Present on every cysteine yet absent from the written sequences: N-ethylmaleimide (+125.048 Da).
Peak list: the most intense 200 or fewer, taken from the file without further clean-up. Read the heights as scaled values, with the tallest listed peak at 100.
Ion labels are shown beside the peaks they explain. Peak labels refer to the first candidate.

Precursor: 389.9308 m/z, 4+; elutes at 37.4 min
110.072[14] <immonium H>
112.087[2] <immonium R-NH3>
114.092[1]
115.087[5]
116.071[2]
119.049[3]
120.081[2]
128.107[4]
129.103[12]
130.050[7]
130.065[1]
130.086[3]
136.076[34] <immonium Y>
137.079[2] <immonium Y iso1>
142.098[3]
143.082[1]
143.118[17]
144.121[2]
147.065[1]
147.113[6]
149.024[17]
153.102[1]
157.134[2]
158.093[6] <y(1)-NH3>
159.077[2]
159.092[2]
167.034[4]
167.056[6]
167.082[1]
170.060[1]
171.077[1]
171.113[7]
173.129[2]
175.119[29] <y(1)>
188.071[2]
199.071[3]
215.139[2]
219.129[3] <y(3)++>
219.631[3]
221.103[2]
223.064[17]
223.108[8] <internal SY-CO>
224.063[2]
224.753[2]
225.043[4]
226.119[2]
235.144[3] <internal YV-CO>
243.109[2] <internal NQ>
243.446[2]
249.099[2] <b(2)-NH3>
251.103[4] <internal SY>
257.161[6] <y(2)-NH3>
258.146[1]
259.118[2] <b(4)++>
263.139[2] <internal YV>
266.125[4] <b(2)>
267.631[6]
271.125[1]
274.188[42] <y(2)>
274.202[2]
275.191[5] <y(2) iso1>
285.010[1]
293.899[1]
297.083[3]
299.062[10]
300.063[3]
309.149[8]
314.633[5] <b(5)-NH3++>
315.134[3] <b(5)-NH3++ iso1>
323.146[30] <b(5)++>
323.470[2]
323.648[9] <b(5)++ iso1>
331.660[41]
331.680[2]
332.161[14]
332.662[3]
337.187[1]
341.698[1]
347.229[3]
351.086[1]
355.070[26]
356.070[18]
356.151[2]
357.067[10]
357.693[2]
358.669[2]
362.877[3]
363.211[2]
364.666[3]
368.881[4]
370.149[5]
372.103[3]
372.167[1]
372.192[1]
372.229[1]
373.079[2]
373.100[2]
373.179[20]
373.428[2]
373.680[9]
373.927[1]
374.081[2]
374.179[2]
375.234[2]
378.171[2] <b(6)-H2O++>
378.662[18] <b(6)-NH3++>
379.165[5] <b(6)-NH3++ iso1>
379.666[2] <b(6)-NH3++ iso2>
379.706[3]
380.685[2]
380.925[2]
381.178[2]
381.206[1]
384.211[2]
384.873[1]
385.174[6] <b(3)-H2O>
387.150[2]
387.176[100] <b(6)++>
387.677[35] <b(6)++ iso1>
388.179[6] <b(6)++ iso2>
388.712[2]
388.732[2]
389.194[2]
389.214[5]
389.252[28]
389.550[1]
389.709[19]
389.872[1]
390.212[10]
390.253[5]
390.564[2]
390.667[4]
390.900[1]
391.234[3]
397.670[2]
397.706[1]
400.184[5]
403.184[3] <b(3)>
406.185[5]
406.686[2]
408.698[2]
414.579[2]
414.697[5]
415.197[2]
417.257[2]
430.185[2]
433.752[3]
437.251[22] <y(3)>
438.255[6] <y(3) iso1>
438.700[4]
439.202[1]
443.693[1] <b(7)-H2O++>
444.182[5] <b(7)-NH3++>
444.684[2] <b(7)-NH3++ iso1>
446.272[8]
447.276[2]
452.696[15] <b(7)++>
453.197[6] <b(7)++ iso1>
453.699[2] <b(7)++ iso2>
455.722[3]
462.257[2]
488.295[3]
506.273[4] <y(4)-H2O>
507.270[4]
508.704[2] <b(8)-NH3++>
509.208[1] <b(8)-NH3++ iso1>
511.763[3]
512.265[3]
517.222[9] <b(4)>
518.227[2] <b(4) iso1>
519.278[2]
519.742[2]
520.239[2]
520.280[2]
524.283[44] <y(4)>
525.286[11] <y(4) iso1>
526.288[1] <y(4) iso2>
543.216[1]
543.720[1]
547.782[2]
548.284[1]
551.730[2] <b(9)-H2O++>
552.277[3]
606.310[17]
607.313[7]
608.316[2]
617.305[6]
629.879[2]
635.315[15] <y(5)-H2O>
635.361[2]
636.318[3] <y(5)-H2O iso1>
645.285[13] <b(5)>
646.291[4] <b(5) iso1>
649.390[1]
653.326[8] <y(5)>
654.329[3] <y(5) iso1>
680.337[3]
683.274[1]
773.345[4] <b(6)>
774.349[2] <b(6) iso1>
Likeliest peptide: HQHNQQMESYVR
Confidence: 99%
Also possible: none
PTMs: none | Formula: C64H97N23O21S | Precursor mass error: -0.6 ppm | Matched intensity: 49% | From protein: E3 SUMO-protein ligase RanBP2 (Nup358, A0A0B4K7J2) | Taxon: Drosophila melanogaster | Precursor neutral mass: 1555.694 Da | Residues the ladder does not order: H1-Q2

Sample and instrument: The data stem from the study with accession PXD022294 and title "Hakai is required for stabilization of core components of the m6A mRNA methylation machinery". Origin (species): Drosophila melanogaster. Sample conditions: strain: S2R+; material: cells; genotype: control knockdown (lacZ dsRNA). Digestion protease: trypsin. Spectra were acquired by HCD fragmentation; the instrument was Q Exactive Plus.